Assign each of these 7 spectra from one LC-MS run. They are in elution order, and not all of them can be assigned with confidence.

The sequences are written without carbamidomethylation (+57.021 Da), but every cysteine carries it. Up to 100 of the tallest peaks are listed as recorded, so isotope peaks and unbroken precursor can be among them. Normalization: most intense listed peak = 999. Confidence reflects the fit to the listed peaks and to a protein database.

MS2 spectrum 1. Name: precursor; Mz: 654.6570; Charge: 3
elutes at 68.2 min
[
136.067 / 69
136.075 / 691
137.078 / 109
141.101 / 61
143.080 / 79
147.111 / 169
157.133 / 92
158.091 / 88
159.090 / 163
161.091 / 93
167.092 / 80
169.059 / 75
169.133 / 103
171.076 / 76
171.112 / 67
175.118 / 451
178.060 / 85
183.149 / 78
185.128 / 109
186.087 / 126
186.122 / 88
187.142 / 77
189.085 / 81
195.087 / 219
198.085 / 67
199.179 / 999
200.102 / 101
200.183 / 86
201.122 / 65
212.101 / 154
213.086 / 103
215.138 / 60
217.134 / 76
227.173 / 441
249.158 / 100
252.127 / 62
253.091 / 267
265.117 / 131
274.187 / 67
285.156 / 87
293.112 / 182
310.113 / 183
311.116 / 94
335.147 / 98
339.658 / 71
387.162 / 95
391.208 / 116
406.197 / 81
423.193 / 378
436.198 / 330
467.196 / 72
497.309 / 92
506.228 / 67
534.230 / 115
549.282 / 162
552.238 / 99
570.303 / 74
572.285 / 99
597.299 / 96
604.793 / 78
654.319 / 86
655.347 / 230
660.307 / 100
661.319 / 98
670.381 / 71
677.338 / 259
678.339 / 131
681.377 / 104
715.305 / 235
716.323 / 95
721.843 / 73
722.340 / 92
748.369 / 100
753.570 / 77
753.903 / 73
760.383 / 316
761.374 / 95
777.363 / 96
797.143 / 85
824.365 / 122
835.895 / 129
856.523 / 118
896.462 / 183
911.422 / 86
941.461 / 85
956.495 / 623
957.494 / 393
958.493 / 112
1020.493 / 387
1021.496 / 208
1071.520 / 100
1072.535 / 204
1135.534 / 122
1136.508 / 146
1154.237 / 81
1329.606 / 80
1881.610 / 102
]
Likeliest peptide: LLYELGHDPVM[Oxidation]QLTCR as its M+1 isotope - 0.99
Fragment matches: imm. Y (136.075), imm. Y isotope (137.078), y1-NH3 (158.091), y1 (175.118), a2 (199.179), a2 isotope (200.183), b2 (227.173), internal GHD (310.113), y2 (335.147), internal LYE (406.197), y3 (436.198), y4 (549.282), parent 3+ (654.319), y5-NH3 (660.307), y5 (677.338), y5 isotope (678.339), y12 2+ (721.843), y12 2+ isotope (722.340), y13-H2O 2+ (777.363), y6 (824.365), b8 (941.461), y8-CH4SO (956.495), y8-CH4SO isotope (957.494), y8-CH4SO 2nd isotope (958.493), y8 (1020.493), y8 isotope (1021.496), y9-CH4SO (1071.520), y9 (1135.534), y11 (1329.606)

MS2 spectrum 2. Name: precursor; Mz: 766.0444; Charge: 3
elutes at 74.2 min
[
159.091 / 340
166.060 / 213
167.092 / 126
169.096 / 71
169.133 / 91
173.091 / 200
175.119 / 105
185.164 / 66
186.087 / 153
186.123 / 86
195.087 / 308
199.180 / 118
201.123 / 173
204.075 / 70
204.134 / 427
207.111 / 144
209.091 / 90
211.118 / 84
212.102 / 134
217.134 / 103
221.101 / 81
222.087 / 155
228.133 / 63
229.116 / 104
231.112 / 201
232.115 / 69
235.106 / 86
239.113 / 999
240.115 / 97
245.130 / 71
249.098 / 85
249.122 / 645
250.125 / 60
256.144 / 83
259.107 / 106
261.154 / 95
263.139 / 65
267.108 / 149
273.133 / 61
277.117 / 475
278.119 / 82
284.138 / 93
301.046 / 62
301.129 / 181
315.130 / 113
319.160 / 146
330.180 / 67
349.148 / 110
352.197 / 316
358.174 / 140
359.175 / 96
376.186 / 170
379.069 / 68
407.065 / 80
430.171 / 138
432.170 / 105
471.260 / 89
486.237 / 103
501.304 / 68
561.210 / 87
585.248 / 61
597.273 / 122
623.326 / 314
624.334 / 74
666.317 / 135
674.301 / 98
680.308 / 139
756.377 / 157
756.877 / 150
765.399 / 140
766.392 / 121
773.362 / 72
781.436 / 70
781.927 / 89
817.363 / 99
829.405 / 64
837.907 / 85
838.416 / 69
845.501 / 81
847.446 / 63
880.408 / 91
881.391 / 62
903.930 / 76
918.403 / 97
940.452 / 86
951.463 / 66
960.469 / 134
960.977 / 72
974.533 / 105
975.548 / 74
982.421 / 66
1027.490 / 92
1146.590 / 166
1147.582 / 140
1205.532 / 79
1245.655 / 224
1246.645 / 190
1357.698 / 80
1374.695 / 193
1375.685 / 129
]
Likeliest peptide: EFVLMYHEVGDEAFRPLNK as its M+2 isotope - 0.99
Fragment matches: a2 (249.122), a2 isotope (250.125), b2-H2O (259.107), y2 (261.154), b2 (277.117), b2 isotope (278.119), b3-H2O (358.174), b3 (376.186), internal YHE (430.171), internal MYH (432.170), b4-H2O (471.260), internal MYHE (561.210), y11 2+ (623.326), y13 2+ (756.377), y13 2+ isotope (756.877), y14-NH3 2+ (829.405), y14 2+ (837.907), y14 2+ isotope (838.416), y7 (845.501), y16-NH3 2+ (951.463), y8 (974.533), y10 (1146.590), y11 (1245.655), y12-NH3 (1357.698), y12 (1374.695)

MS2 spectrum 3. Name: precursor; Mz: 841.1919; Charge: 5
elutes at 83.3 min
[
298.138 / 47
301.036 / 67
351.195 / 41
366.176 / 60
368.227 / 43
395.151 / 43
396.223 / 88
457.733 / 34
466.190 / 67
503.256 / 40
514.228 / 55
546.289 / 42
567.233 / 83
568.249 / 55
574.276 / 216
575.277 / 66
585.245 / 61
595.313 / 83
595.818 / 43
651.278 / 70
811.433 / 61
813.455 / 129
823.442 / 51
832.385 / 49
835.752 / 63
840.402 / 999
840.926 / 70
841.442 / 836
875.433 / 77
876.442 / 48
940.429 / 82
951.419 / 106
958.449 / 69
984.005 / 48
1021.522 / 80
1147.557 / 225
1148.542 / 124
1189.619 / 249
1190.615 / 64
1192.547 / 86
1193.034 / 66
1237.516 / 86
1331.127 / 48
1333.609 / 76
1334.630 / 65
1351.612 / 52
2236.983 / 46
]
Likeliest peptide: EGPEATPYLPNAIFTTNPYCRPDDYGIPVTAQHHDDK as its M+2 isotope - 0.55
Fragment matches: internal PEA (298.138), b4-H2O (395.151), internal LPNA (396.223), b5-H2O (466.190), y4 (514.228), b6-H2O (567.233), y10 2+ (574.276), b6 (585.245), y5 (651.278), y7-H2O (832.385), b9-H2O (940.429), y8 (951.419), b9 (958.449), y10 (1147.557), y20 2+ (1192.547), b24-H2O 2+ (1351.612), b20 (2236.983)

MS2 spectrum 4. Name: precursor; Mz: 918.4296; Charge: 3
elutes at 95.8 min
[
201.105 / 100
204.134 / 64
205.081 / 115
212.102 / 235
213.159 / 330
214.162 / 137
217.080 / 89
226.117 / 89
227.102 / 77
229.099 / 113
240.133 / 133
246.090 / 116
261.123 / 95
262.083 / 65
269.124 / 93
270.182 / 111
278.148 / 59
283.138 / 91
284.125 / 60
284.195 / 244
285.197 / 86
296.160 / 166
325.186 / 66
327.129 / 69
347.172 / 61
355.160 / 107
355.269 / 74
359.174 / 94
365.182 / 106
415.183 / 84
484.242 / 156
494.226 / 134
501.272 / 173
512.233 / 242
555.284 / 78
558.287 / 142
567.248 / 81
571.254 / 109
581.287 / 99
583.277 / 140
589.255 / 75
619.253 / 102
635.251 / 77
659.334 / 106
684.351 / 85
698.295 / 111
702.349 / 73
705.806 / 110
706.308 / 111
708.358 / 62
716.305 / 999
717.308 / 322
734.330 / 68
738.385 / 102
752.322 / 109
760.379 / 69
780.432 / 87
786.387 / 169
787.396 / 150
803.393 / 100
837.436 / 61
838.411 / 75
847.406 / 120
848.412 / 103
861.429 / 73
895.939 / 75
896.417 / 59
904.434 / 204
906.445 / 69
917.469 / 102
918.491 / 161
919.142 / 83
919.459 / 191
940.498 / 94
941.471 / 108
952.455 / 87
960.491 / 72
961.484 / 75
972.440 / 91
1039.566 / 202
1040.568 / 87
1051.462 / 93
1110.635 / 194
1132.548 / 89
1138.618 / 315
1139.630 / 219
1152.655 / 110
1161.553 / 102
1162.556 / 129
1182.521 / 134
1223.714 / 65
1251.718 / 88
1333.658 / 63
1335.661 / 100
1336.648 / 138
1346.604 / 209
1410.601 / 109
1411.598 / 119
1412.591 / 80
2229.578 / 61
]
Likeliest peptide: VGLLDADLYGPN[Deamidated]IPMMM[Oxidation]GSTTGPEQK as its M+1 isotope - 0.80; VGLLDADLYGPNIPMMM[Oxidation]GSTTGPEQK as its M+2 isotope - 0.05
Fragment matches, assuming the first: b3 (270.182), y4-NH3 (484.242), y4 (501.272), y5 (558.287), y6 (659.334), b7 (684.351), y13 2+ (705.806), y13 2+ isotope (706.308), y7 (760.379), y8 (847.406), y8 isotope (848.412), y9 (904.434), b9 (960.491), y10 (1051.462), y11 (1182.521), y13-CH4SO (1346.604), y13 (1410.601), y13 isotope (1411.598), y13 2nd isotope (1412.591)

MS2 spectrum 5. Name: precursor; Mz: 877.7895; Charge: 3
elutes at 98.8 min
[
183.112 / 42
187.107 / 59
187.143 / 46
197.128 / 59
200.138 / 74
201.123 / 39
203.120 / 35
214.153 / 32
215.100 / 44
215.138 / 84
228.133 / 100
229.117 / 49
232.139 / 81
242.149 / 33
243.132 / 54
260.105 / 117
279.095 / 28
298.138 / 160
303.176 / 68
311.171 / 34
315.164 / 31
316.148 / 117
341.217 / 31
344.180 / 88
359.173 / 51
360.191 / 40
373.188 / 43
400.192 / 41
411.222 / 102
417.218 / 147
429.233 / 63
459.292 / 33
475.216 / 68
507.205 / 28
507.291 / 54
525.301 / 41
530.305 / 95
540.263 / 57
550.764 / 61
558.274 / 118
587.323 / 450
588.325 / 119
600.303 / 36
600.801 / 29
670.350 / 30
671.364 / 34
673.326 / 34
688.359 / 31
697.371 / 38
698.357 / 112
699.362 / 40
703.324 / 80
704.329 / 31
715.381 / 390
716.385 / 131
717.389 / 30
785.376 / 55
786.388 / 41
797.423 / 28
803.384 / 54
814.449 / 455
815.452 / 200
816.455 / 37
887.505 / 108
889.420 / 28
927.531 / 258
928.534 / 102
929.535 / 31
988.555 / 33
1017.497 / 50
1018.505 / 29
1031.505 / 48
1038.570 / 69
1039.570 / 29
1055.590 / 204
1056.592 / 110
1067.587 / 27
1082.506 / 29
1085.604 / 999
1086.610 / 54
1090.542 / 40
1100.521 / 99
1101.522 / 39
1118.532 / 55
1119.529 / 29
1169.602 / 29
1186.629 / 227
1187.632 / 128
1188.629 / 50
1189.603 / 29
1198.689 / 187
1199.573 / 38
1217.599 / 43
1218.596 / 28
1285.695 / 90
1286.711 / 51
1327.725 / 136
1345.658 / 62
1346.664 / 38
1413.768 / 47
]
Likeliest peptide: EAKPVYDLDSVQVMQLVQGLNAGR as its M+1 isotope - 0.99
Fragment matches: internal SV (187.107), internal PV (197.128), internal AK (200.138), internal DL-CO (201.123), internal QL-CO (214.153), internal VQ (228.133), internal DL (229.117), y2 (232.139), internal QL (242.149), internal MQ (260.105), internal YD (279.095), internal LDS-H2O (298.138), y3 (303.176), b3-H2O (311.171), internal SVQ (315.164), internal LDS (316.148), internal QLV (341.217), internal QVM (359.173), internal PVY (360.191), internal MQL (373.188), y4-NH3 (400.192), y4 (417.218), internal PVYD (475.216), internal YDLD (507.205), b5-H2O (507.291), b5 (525.301), y5 (530.305), b10-H2O 2+ (550.764), y6 (587.323), y6 isotope (588.325), b11-H2O 2+ (600.303), b11-H2O 2+ isotope (600.801), b6-H2O (670.350), b12 2+ (673.326), b6 (688.359), y7-NH3 (698.357), y7-NH3 isotope (699.362), internal PVYDLD (703.324), internal PVYDLD isotope (704.329), y7 (715.381), y7 isotope (716.385), y7 2nd isotope (717.389), b7-H2O (785.376), y8-NH3 (797.423), b7 (803.384), y8 (814.449), y8 isotope (815.452), y8 2nd isotope (816.455), y9 (927.531), y9 isotope (928.534), y9 2nd isotope (929.535), b9 (1031.505), y10-NH3 (1038.570), y10-NH3 isotope (1039.570), y10 (1055.590), y10 isotope (1056.592), a10 (1090.542), b10-H2O (1100.521), b10-H2O isotope (1101.522), b10 (1118.532), b10 isotope (1119.529), y11-NH3 (1169.602), y11 (1186.629), y11 isotope (1187.632), y11 2nd isotope (1188.629), a11 (1189.603), b11 (1217.599), b11 isotope (1218.596), y12 (1285.695), b12 (1345.658), b12 isotope (1346.664), y13 (1413.768)

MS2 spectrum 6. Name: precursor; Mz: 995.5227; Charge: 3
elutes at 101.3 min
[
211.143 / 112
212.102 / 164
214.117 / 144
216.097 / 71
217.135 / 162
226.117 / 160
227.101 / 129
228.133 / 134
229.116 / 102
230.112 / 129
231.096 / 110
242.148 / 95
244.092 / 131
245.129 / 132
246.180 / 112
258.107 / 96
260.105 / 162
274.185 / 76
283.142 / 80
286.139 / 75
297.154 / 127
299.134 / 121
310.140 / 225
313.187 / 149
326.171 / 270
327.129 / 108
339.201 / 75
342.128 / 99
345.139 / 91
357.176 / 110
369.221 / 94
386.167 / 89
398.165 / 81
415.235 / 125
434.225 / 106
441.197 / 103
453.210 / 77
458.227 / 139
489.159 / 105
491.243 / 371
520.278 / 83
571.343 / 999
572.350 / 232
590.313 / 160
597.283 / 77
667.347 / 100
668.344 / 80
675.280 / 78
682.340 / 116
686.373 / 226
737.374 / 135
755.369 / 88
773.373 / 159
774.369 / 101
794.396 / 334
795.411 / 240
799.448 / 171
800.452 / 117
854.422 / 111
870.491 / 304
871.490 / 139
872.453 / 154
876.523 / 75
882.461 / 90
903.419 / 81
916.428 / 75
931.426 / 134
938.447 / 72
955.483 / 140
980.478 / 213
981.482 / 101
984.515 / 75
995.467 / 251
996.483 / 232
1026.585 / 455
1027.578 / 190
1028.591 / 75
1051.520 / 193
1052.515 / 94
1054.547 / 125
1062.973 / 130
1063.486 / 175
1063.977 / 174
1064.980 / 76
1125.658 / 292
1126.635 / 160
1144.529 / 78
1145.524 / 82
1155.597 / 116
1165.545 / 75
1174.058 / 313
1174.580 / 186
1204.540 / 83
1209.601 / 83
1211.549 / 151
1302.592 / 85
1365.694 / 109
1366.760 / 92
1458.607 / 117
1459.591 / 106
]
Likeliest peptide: TASGTAGGGIVTVTAN[Deamidated]GAMQIVGVAIDPEVVK - 0.75; TASGTAGGGIVTVTANGAMQIVGVAIDPEVVK as its M+1 isotope - 0.10
Fragment matches, assuming the first: internal GTA-H2O (212.102), internal ASG (216.097), internal GGI (228.133), internal GTA (230.112), internal AN[Deamidated]G (244.092), y2 (246.180), internal GAM (260.105), b4-H2O (299.134), internal IDP (326.171), internal DPE (342.128), internal TAN[Deamidated]G (345.139), internal DPEV (441.197), y5 (571.343), y5 isotope (572.350), y6 (686.373), b10-H2O (755.369), b10 (773.373), y7 (799.448), y7 isotope (800.452), b11-H2O (854.422), y8 (870.491), y8 isotope (871.490), b11 (872.453), b12-H2O (955.483), y10 (1026.585), b13-H2O (1054.547), y11 (1125.658), b14-H2O (1155.597)

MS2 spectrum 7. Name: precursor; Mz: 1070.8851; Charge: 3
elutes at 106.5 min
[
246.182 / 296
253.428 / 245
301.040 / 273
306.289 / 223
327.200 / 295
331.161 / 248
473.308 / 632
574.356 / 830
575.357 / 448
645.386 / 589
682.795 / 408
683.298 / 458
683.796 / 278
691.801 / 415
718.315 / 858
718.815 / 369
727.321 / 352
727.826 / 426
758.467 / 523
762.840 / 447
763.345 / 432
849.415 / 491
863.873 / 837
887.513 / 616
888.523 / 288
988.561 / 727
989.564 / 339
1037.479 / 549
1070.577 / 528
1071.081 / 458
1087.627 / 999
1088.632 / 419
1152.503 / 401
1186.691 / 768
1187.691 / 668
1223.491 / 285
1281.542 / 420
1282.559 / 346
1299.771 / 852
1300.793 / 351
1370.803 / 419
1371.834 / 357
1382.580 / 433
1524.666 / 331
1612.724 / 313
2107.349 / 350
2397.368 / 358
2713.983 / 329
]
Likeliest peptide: AAANLAHEAGMDETAASDLALVVTELATNLVK as its M+1 isotope - 0.98
Fragment matches: y2 (246.182), internal NLV (327.200), internal TAAS (331.161), y4 (473.308), y5 (574.356), y5 isotope (575.357), y6 (645.386), b14-H2O 2+ (682.795), b14-NH3 2+ (683.298), b14-NH3 2+ isotope (683.796), b14 2+ (691.801), b15-H2O 2+ (718.315), b15-H2O 2+ isotope (718.815), b15 2+ (727.321), b15 2+ isotope (727.826), y7 (758.467), b16 2+ (762.840), b16 2+ isotope (763.345), b9 (849.415), b18 2+ (863.873), y8 (887.513), y8 isotope (888.523), y9 (988.561), y9 isotope (989.564), b11 (1037.479), y10 (1087.627), y10 isotope (1088.632), b12 (1152.503), y11 (1186.691), y11 isotope (1187.691), b13 (1281.542), y12 (1299.771), y13 (1370.803), b14 (1382.580), b16 (1524.666)

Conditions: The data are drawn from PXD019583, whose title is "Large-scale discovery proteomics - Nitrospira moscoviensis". The sample originates from Nitrospira moscoviensis. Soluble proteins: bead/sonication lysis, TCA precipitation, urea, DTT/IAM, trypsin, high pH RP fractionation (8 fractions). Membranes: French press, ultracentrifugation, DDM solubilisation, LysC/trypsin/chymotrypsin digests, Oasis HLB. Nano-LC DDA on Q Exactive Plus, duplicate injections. Conditions of this sample: run type: fraction series; strain: M-1; genome: NZ_CP011801.1; material: cells; medium: NOB mineral salts medium with nitrite; setting: membrane bioreactor, steady state; extract: soluble protein fraction, high pH reversed-phase fractionated; fraction: high pH fraction 6. Digestion enzyme: trypsin.